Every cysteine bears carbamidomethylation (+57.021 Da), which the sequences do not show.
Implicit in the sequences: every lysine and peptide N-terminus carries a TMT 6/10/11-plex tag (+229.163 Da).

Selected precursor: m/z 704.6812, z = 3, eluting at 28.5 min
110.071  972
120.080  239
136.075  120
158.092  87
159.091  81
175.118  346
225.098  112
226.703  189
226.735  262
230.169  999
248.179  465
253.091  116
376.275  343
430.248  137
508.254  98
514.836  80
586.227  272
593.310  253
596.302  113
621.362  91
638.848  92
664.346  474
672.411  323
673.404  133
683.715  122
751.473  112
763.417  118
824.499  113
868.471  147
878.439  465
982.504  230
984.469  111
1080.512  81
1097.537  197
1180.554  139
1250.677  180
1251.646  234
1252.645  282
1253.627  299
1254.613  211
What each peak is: 175.118 = y1 | 868.471 = y8 | 982.504 = y9 | 1097.537 = y10 | 430.248 = b2 | 593.310 = b3 | 664.346 = b4 | 763.417 = b5 | 878.439 = b6 | 508.254 = b7++ | 158.092 = y1-NH3 | 1080.512 = y10-NH3 | 225.098 = DH-CO internal | 253.091 = DH internal | 110.071 = Imm-H | 120.080 = Imm-F | 136.075 = Imm-Y | 230.169 = whole tag
Sequence: AEYAVDHN[+0.9840]NGTGALFFR
Estimated confidence: 80%
Competing matches: AEYAVDHNN[+0.9840]GTGALFFR (prob. 20%)
Too few site-determining ions to place the modification firmly.
Precursor neutral mass: 2111.022 Da

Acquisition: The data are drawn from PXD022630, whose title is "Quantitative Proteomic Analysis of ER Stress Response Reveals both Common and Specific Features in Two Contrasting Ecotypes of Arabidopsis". Sample origin: Arabidopsis thaliana. Experimental condition: material: whole seedlings. Peptides were produced with trypsin as the protease. Fragmentation: HCD; instrument: Q Exactive.